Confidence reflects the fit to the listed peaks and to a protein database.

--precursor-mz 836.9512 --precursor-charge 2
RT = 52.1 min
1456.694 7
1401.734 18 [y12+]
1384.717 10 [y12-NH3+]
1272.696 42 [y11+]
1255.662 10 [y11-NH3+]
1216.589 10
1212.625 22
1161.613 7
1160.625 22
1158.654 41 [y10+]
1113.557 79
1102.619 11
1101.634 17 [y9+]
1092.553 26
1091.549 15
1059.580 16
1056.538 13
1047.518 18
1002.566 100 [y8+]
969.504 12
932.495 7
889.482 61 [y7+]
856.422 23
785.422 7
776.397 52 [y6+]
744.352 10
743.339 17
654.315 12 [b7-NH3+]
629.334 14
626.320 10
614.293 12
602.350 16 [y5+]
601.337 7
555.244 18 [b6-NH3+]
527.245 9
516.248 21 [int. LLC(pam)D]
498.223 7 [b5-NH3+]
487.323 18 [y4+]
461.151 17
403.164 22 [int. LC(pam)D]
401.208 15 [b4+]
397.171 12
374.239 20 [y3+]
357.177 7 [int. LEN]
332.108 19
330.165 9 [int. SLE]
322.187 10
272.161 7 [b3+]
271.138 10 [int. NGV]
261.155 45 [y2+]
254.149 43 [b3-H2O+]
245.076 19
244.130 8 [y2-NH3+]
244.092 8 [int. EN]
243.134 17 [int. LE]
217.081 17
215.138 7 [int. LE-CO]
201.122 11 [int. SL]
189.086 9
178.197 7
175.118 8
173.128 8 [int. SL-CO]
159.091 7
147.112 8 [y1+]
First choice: ASLENGVLLC(pam)DLINK
Posterior probability: 90%
Close rivals: none close
PTMs: propionamide on C10; Monoisotopic mass: 1671.8866 Da; Precursor error: +0.8 ppm; Share of listed intensity explained: 58%; Backbone bonds with an ion: 12 of 14; Organism: Homo sapiens; Measured neutral mass: 1671.888 Da; Stretches of unproven order: A1-L3

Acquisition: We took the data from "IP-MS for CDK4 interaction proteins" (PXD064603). Sample from Homo sapiens. Cleaved with trypsin. The instrument in this experiment was Orbitrap Fusion Lumos; ions were fragmented by HCD.